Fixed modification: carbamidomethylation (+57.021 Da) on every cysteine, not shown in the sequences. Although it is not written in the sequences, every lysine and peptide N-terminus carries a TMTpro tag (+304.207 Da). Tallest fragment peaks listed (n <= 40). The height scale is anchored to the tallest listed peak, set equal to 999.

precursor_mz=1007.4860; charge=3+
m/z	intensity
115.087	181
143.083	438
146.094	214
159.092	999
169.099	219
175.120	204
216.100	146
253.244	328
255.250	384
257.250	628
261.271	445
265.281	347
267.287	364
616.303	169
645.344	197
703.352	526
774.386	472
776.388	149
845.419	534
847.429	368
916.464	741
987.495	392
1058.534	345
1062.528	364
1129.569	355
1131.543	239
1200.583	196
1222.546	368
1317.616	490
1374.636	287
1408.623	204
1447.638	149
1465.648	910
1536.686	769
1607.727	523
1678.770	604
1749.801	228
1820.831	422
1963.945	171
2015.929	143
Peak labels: 115.09 is internal AA-CO, 143.08 is internal AA, 159.09 is immonium W, 175.12 is y1, 645.34 is b4, 703.35 is y7, 774.39 is y8, 776.39 is b5, 845.42 is y9, 847.43 is b6, 916.46 is y10, 987.50 is y11, 1058.53 is y12, 1062.53 is b8, 1129.57 is y13, 1222.55 is b9, 1408.62 is b10, 1447.64 is b11-H2O, 1465.65 is b11, 1536.69 is b12, 1607.73 is b13, 1678.77 is b14, 1749.80 is b15, 1820.83 is b16, 2015.93 is b19-H2O
What it could be:
* GPADMASQCWGAAAAAAAAAAAASGGAQQR (confidence 99%)
Chemical formula: C118[13C]7H199N39[15N]2O42S2; Calculated mass: 3019.4313 Da; Matched intensity: 70%; Bonds covered: 20 of 29; Protein: AT-rich interaction domain 1A (Arid1a, A0A8C2N3K2); Position in protein: 335-364; Organism: Cricetulus griseus; Neutral mass: 3019.436 Da; Stretches of unproven order: G1-D4, S7-Q8, S24-Q29

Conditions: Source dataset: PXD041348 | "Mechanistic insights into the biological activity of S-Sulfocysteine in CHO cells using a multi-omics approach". Source organism: Cricetulus griseus. The proteins were cleaved with trypsin. The data come from timsTOF Pro.